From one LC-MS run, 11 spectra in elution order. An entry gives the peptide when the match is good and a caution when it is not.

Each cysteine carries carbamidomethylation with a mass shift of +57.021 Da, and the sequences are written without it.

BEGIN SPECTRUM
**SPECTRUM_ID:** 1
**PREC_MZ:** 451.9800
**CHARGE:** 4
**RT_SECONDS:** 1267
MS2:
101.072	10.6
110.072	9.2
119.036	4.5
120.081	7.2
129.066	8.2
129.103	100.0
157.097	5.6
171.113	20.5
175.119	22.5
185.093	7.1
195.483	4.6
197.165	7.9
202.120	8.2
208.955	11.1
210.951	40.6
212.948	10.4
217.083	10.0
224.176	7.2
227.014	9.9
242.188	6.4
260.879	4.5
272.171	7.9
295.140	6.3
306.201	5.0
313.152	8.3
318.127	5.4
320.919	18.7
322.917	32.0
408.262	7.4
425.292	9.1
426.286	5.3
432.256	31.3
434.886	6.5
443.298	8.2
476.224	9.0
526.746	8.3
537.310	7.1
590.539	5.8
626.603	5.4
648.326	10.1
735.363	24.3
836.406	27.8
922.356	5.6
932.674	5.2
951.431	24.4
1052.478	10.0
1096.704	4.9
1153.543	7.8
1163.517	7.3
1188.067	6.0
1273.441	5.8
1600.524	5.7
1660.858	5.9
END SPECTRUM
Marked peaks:
ion	m/z
y1 +R	175.119
y3 +KE	432.256
y5 +TD	648.326
y6 +S	735.363
y7 +T	836.406
y8 +D	951.431
y8(2+)	476.224
y9 +T	1052.478
y9(2+)	526.746
y10 +T	1153.543
b2 +KL	242.188
b2-H2O	224.176
b4-H2O	408.262
b5-H2O	537.310
internal TTD	318.127
Leading candidate: KLPSQ[Deamidated]PTTDTSTDKER
Match probability: 70%
Alternative assignments: KLPSQPTTDTSTDKER via the M+1 peak, 25%
The 1 Da shift has two readings: isotope or deamidation.

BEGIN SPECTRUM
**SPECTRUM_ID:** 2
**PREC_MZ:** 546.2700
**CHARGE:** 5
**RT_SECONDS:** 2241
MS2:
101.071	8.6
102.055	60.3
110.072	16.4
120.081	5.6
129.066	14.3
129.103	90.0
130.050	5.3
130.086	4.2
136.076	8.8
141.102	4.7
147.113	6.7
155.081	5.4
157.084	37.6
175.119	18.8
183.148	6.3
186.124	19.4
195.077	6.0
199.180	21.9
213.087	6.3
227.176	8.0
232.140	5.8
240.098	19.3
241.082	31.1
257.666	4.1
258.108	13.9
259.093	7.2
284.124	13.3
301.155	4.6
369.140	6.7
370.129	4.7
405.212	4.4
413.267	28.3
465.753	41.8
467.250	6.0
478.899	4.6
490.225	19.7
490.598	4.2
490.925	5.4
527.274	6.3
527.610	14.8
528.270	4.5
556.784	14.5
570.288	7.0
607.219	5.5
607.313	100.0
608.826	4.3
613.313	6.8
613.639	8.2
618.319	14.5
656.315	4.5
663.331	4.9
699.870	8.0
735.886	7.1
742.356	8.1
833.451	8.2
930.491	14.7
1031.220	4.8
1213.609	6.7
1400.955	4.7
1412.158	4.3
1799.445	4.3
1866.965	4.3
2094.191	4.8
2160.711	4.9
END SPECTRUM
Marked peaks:
ion	m/z
y1 +R	175.119
y2 +G	232.140
y4 +EE	490.225
y5 +K	618.319
y7 +SK	833.451
y8 +P	930.491
y8(2+)	465.753
y11 +PGE	1213.609
y11(2+)	607.313
y11(3+)	405.212
y13(2+) +GK	699.870
y14(3+) +A	490.598
b2 +IL	227.176
b5 +EQE	613.313
b6 +E	742.356
y5-NH3(2+)	301.155
b4-NH3	467.250
a2	199.180
internal PGE	284.124
imm. Q	101.071
imm. E	102.055
Leading candidate: ILEQEEEEEQAGKPGEPSKKEEGR via the M+1 peak
Match probability: 90%
Mods: none

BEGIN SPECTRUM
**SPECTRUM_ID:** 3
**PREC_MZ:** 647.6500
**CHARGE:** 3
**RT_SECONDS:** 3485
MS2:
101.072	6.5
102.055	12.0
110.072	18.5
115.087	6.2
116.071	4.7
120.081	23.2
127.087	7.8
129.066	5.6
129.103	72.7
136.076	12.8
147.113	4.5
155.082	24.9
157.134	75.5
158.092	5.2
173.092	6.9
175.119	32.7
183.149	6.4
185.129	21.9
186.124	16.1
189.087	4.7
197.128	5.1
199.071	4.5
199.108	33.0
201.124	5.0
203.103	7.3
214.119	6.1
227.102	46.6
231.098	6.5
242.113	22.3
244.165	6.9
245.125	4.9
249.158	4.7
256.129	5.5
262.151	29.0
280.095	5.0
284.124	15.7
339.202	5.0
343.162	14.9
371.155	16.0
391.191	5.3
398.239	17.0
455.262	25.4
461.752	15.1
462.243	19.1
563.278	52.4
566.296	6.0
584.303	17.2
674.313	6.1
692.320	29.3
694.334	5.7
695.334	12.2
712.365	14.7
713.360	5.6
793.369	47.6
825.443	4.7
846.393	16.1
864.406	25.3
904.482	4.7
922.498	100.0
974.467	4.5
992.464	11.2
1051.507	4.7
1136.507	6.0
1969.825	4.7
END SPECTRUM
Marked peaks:
ion	m/z
y1 +R	175.119
y2 +S	262.151
y3 +E	391.191
y5 +TA	563.278
y6 +E	692.320
y7 +T	793.369
y8 +A	864.406
y10 +GA	992.464
y12 +GS	1136.507
b2 +AL	185.129
y1-NH3	158.092
y2-NH3	245.125
y6-H2O	674.313
y8-H2O	846.393
a2	157.134
a3	244.165
imm. Q	101.072
imm. E	102.055
imm. F	120.081
Leading candidate: ALSEKFQGSGAATETAESR via the M+1 peak
Match probability: 90%
Mods: none

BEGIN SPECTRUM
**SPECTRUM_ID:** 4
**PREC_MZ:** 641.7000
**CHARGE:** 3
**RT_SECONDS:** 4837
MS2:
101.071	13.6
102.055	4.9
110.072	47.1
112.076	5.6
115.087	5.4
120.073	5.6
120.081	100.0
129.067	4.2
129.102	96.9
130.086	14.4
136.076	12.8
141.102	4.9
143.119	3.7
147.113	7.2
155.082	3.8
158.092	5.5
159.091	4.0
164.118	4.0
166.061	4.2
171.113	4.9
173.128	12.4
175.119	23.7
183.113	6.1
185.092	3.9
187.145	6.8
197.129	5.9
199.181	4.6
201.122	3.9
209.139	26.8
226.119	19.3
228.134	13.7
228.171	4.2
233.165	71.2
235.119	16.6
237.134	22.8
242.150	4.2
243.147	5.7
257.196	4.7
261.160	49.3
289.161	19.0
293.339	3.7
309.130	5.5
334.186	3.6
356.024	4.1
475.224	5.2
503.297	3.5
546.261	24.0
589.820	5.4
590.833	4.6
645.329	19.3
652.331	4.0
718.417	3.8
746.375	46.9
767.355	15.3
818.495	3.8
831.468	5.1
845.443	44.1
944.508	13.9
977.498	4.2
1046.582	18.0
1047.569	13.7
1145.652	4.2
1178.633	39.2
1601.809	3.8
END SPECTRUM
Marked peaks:
ion	m/z
y1 +R	175.119
y2 +N	289.161
y4 +GE	475.224
y5 +A	546.261
y6 +V	645.329
y7 +T	746.375
y8 +V	845.443
y9 +V	944.508
y11 +PH	1178.633
y11(2+)	589.820
b2 +FL	261.160
y1-NH3	158.092
b2-H2O	243.147
a2	233.165
internal AG-CO	101.071
internal AG	129.067
internal VA-CO	143.119
internal VA	171.113
internal VT-CO	173.128
internal VT-H2O	183.113
internal VT	201.122
internal HV-CO	209.139
internal VAG	228.134
internal PH	235.119
internal HV	237.134
internal KK	257.196
internal PHV	334.186
imm. E	102.055
imm. H	110.072
imm. F	120.081
Leading candidate: FLLN[Deamidated]KKPHVVTVAGENR
Match probability: 50%
Alternative assignments: FLLNKKPHVVTVAGENR via the M+1 peak, 50%
The 1 Da shift has two readings: isotope or deamidation.

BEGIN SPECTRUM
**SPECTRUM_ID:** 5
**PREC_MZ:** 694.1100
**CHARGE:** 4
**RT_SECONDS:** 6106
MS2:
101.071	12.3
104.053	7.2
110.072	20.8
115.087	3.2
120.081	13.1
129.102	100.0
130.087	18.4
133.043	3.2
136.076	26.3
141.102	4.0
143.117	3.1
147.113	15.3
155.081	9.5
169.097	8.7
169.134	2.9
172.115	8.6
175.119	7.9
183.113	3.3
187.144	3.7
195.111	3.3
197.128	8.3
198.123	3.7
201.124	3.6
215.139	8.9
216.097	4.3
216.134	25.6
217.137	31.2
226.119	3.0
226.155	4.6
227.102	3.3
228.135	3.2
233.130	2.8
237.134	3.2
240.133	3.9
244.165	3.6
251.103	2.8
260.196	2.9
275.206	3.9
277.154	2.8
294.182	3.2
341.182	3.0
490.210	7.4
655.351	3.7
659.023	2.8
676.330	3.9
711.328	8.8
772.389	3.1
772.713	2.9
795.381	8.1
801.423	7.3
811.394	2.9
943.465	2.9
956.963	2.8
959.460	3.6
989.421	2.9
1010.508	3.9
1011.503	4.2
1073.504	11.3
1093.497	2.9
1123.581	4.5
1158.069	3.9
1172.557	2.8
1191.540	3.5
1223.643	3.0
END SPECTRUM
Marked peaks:
ion	m/z
y1 +K	147.113
y2 +K	275.206
y6	795.381
y8 +SK	1010.508
y9 +L	1123.581
y13(2+)	801.423
b10	1073.504
b11 +V	1172.557
y1-H2O	129.102
y1-NH3	130.087
b13-NH3(2+)	711.328
a2	217.137
imm. Q	101.071
imm. M	104.053
imm. H	110.072
imm. F	120.081
y8 M+1	1011.503
Leading candidate: MISKPADSQDVHELVLSKEDFEKK
Match probability: 90%
Mods: none

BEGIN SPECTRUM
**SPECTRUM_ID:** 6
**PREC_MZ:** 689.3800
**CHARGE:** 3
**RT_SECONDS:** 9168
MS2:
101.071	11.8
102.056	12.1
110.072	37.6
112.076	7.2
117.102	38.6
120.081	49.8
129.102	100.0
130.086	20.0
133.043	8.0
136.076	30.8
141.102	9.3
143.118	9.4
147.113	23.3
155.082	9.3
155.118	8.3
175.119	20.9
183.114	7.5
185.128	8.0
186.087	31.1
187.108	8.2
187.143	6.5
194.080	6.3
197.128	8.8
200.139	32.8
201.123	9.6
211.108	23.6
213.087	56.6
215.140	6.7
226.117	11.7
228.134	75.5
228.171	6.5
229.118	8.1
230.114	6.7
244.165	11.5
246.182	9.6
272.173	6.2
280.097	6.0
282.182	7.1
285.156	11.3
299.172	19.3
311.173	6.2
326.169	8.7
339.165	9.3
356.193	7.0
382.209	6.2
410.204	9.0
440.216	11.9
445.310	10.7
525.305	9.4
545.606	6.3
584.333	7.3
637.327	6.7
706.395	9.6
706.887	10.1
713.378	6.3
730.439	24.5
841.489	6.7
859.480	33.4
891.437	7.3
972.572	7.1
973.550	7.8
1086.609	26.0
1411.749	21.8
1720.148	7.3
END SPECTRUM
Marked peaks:
ion	m/z
y1 +K	147.113
y2 +V	246.182
y4 +AK	445.310
y7 +GLD	730.439
y8 +E	859.480
y9 +I	972.572
y10 +N	1086.609
y13(2+) +PDI	706.395
b2 +VQ	228.134
b3 +A	299.172
y1-H2O	129.102
y1-NH3	130.086
y2-H2O	228.171
y8-H2O	841.489
b2-NH3	211.108
b7-NH3	637.327
a2	200.139
internal GAP	226.117
internal NLG	285.156
internal PDI	326.169
internal ANLG	356.193
internal PDIN	440.216
imm. Q	101.071
imm. E	102.056
Leading candidate: VQANLGAPDINIEGLDAKVK via the M+1 peak
Match probability: 80%
Alternative assignments: VQAN[Deamidated]LGAPDINIEGLDAKVK, 10%
The 1 Da shift has two readings: isotope or deamidation.

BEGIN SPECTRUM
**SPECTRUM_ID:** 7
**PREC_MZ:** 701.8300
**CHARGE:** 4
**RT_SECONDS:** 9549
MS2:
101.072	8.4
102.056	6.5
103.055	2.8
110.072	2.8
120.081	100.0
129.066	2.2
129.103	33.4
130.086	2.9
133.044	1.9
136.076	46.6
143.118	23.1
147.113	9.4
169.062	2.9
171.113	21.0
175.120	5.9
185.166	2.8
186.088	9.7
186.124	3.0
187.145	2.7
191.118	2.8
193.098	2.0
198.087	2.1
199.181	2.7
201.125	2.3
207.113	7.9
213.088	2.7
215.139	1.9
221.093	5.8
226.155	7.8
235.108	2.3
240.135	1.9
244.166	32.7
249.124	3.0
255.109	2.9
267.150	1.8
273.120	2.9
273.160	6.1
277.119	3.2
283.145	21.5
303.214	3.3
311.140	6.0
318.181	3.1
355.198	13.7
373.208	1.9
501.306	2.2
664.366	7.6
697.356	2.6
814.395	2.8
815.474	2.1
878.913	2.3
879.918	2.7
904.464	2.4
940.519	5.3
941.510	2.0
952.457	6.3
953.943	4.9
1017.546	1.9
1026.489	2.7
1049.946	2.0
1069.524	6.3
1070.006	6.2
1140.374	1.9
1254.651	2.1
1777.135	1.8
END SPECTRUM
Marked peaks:
ion	m/z
y1 +K	147.113
y2 +P	244.166
y3 +E	373.208
y4 +K	501.306
y5 +Y	664.366
y7 +YI	940.519
y13(2+)	814.395
y14(2+) +E	878.913
y15(2+) +F	952.457
b2 +VA	171.113
b3 +F	318.181
y1-H2O	129.103
y1-NH3	130.086
y2-H2O	226.155
y3-H2O	355.198
a2	143.118
internal GK	186.124
internal YG-CO	193.098
internal SF-CO	207.113
internal YG	221.093
internal SF	235.108
internal FE-CO	249.124
internal FE	277.119
internal FY-CO	283.145
internal FY	311.140
imm. E	102.056
imm. F	120.081
imm. Y	136.076
Leading candidate: VAFYGQ[Deamidated]SFFEEEDGKEYIYKEPK
Match probability: 80%
Alternative assignments: VAFYGQSFFEEEDGKEYIYKEPK via the M+1 peak, 15%
The 1 Da shift has two readings: isotope or deamidation.

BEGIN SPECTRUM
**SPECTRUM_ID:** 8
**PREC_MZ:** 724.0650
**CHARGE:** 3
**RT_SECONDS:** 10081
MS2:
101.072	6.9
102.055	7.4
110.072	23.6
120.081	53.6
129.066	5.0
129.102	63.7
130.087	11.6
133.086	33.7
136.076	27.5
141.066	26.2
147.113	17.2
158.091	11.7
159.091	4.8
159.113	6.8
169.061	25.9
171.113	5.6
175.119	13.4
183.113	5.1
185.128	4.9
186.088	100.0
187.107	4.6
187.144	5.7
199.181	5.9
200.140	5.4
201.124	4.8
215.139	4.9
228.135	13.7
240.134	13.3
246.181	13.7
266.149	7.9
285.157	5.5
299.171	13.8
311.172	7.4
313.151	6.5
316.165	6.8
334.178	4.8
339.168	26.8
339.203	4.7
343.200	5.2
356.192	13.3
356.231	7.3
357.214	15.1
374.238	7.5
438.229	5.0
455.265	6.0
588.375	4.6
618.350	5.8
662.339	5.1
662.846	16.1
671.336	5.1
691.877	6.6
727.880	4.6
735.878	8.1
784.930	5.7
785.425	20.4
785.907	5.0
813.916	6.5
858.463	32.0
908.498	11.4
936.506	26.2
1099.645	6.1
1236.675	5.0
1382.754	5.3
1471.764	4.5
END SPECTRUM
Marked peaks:
ion	m/z
y1 +K	147.113
y2 +V	246.181
y3 +Q	374.238
y5 +TL	588.375
y11(2+)	618.350
y12 +F	1382.754
y12(2+)	691.877
y14(2+) +SV	784.930
y15(2+) +F	858.463
y17(2+) +GV	936.506
b2 +AN	186.088
b3 +L	299.171
b4 +G	356.192
b5 +V	455.265
y1-H2O	129.102
y1-NH3	130.087
y3-H2O	356.231
y3-NH3	357.214
b2-NH3	169.061
b4-NH3	339.168
b5-NH3	438.229
a2	158.091
internal SV-CO	159.113
internal LG	171.113
internal SV	187.107
internal TL-CO	187.144
internal NL-CO	200.140
internal TL	215.139
internal NL	228.135
internal NLG	285.157
internal FAP	316.165
internal VFS	334.178
internal TLQ	343.200
imm. Q	101.072
imm. E	102.055
imm. H	110.072
imm. F	120.081
Leading candidate: ANLGVFSVFAPRGEHTLQVK
Match probability: 99%
Mods: none

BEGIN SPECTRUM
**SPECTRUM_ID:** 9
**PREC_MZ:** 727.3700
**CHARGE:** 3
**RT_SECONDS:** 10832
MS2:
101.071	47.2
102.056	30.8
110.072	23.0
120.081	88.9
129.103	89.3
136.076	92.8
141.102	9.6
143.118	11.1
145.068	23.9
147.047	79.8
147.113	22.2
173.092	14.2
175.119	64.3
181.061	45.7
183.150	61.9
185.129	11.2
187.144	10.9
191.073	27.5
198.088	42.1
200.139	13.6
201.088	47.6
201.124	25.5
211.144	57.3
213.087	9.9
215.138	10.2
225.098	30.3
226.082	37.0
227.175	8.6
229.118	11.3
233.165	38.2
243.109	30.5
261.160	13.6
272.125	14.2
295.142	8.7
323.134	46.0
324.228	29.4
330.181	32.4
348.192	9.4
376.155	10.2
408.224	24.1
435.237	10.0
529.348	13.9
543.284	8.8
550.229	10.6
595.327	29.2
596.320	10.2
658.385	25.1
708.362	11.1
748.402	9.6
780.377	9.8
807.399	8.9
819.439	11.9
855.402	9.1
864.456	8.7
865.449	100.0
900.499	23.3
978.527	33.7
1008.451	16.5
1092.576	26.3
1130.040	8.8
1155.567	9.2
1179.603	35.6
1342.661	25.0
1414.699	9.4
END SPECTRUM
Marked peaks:
ion	m/z
y1 +R	175.119
y4 +YKE	595.327
y7 +GNV	865.449
y8 +L	978.527
y9 +N	1092.576
y10 +S	1179.603
y11 +Y	1342.661
y14(2+) +AEA	807.399
b2 +QN	243.109
b2-H2O	225.098
b2-NH3	226.082
b3-NH3	323.134
b4-H2O	435.237
b7-H2O	748.402
b8-H2O	819.439
a1	101.071
internal AEA	272.125
internal PLL	324.228
imm. E	102.056
imm. Y	136.076
Leading candidate: QNPLLAEAYSNLGNVYKER via the M+1 peak
Match probability: 85%
Mods: none

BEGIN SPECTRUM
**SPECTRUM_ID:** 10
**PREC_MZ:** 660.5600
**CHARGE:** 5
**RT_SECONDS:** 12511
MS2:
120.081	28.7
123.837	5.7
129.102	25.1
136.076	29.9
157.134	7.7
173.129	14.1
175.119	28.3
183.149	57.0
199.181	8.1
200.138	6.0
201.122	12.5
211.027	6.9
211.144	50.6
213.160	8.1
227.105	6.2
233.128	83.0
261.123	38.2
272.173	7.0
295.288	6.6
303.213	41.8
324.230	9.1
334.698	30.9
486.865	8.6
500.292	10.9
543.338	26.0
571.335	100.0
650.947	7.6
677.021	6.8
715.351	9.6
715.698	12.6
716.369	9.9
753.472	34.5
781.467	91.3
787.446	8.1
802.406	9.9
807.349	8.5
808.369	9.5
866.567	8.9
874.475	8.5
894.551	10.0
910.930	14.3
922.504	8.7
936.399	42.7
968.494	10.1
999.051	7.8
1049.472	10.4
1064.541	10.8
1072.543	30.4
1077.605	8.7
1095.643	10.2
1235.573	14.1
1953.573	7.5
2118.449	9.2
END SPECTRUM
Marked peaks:
ion	m/z
y1 +R	175.119
y2 +K	303.213
y6	807.349
y7 +E	936.399
y8 +I	1049.472
y15(2+)	910.930
y18(2+) +PLI	1072.543
y18(3+)	715.351
b3(2+) +RFP	201.122
b4 +V	500.292
b5 +A	571.335
b6(2+) +P	334.698
b7 +L	781.467
b8 +I	894.551
a5	543.338
a7	753.472
internal PL-CO	183.149
internal PL	211.144
internal PY-CO	233.128
internal PY	261.123
imm. F	120.081
imm. Y	136.076
Leading candidate: RFPVAPLIPYPLITKEDINAIEMEEDKR via the M+1 peak
Match probability: 90%
Mods: none

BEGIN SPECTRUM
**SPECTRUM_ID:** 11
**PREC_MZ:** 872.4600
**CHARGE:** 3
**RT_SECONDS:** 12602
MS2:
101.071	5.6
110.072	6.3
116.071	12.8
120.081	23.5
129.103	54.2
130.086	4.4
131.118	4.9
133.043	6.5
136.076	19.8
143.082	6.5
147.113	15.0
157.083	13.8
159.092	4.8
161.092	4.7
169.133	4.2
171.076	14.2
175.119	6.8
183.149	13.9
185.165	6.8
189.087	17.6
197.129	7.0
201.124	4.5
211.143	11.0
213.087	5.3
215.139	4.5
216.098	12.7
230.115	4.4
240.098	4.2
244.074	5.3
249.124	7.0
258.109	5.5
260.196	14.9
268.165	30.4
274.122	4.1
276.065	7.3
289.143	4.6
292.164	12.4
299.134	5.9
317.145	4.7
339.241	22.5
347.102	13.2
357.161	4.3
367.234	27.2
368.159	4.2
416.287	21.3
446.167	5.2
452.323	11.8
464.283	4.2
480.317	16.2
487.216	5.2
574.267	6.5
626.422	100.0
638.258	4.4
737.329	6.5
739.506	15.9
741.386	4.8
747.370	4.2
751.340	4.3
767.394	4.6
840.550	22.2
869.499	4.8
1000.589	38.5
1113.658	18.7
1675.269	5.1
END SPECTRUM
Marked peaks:
ion	m/z
y1 +K	147.113
y2 +L	260.196
y4 +GV	416.287
y6 +PL	626.422
y7 +L	739.506
y8 +T	840.550
y9 +C	1000.589
y10 +L	1113.658
b2 +ST	189.087
y1-H2O	129.103
y1-NH3	130.086
b2-H2O	171.076
b3-H2O	258.109
b5-H2O	487.216
b7-H2O	747.370
a2	161.092
internal LP-CO	183.149
internal TL-H2O	197.129
internal LP	211.143
internal TL	215.139
internal SQ	216.098
internal QT	230.115
internal TF	249.124
internal PLG	268.165
internal LC	274.122
internal CD	276.065
internal YK	292.164
internal TSQ-H2O	299.134
internal TSQ	317.145
internal CDA	347.102
internal PLGV	367.234
internal CDAV	446.167
internal PLGVL	480.317
imm. Q	101.071
imm. F	120.081
imm. C(cam)	133.043
imm. Y	136.076
Leading candidate: STSQTFIYKCDAVLCTLPLGVLK via the M+1 peak
Match probability: 90%
Mods: only the fixed ones

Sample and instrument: The sample derives from Homo sapiens. Sample details: material: peripheral blood mononuclear cells; treatment: untreated control; extract: nuclear proteins; method: Q Exactive LC-MS/MS. Protease for the digest: trypsin. Method used for fragmentation: HCD.